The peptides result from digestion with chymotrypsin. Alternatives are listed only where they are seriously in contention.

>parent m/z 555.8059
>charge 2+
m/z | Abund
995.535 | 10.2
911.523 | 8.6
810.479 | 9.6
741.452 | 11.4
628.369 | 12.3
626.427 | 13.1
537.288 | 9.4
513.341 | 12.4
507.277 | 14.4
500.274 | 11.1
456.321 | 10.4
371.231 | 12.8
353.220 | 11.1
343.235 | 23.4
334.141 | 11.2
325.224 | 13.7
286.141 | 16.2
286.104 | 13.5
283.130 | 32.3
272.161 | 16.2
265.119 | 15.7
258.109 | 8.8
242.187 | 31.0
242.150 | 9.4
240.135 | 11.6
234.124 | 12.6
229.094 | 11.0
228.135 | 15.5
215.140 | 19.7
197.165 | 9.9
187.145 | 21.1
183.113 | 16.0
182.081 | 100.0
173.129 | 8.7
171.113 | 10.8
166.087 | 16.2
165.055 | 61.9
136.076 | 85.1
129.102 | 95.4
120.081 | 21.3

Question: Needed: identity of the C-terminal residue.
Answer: Y (tyrosine).

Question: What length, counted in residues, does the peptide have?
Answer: 10 amino acid residues.

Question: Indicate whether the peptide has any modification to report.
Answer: None to report.

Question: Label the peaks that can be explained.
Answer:
182.081  y1 +Y
283.130  y2 +T
242.187  b2 +LK
343.235  b3 +T
456.321  b4 +I
513.341  b5 +G
626.427  b6 +L
741.452  b7 +D
371.231  b7^2
265.119  y2-H2O
325.224  b3-H2O
810.479  b8-H2O
911.523  b9-H2O
171.113  internal IG
187.145  internal TI-CO
215.140  internal TI
272.161  internal TIG
286.141  internal GLD
136.076  Y immonium

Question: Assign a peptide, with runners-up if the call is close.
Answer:
1. LKTIGLDSTY	very strong

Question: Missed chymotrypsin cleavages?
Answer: Missed sites: 2, after L1 and L6.

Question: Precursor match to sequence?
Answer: The theoretical value, m/z 555.8057, yields a relative error of +0.4 ppm.